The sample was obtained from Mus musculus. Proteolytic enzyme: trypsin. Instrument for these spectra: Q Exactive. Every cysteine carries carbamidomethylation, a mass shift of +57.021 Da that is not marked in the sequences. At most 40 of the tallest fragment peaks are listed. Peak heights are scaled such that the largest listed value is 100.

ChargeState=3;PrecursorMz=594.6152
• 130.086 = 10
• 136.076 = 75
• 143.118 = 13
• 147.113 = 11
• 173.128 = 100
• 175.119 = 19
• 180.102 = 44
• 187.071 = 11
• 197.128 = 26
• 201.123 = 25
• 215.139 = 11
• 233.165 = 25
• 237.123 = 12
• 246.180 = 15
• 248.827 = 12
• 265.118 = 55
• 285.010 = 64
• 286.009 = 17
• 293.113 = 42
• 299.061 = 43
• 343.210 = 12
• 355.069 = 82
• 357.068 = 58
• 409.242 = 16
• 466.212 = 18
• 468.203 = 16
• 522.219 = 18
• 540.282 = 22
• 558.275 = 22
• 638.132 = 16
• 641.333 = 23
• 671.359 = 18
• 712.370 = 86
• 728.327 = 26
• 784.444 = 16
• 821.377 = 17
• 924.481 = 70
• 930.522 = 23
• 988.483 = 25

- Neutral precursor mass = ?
  Taking the proton mass 1.00728 off the m/z and then multiplying by 3 gives 1780.824 Da.

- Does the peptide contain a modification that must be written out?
  None.

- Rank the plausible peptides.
  YEITYEDGVATMYVK
Estimated confidence: near certain, 99%

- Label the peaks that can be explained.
  130.086 → y1-NH3
136.076 → imm. Y
147.113 → y1
246.180 → y2
265.118 → a2
293.113 → b2
409.242 → y3
540.282 → y4
641.333 → y5
712.370 → y6

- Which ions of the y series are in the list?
  y1, y2, y3, y4, y5 and y6.

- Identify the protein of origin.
  Titin (Ttn, A2ASS6), residues 33404 to 33418.

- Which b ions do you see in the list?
  b2.

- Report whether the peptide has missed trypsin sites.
  None.